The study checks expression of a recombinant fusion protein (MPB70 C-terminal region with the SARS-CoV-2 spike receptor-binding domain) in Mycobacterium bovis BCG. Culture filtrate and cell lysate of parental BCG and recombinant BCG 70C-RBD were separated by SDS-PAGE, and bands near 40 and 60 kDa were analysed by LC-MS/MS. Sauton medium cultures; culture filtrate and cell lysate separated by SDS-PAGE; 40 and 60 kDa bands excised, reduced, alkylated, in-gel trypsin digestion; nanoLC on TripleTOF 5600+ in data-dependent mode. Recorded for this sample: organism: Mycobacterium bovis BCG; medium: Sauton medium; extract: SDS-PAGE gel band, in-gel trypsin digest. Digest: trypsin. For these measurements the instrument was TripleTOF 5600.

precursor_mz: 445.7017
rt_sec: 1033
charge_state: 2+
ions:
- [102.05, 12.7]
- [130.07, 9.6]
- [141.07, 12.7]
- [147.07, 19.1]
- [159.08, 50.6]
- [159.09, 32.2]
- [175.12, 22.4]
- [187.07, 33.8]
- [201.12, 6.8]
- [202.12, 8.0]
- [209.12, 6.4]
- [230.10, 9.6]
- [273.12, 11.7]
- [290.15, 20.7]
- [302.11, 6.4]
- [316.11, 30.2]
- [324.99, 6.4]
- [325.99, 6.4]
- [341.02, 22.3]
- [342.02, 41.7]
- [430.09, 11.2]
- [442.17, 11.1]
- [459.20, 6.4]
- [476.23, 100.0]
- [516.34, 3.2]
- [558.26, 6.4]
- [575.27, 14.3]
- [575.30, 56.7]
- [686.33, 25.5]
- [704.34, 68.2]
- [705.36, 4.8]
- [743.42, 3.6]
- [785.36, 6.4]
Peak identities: 175.12 (y1 +R), 290.15 (y2 +D), 476.23 (y3 +W), 575.30 (y4 +V), 704.34 (y5 +E), 187.07 (b2 +DA), 316.11 (b3 +E), 273.12 (y2-NH3), 459.20 (y3-NH3), 686.33 (y5-H2O), 159.08 (a2), 302.11 (internal WD), 159.09 (W immonium)
Top hit: DAEVWDR
Confidence: high
Explained intensity: 68%; Measured neutral mass: 889.389 Da; Order taken from the database: D1-A2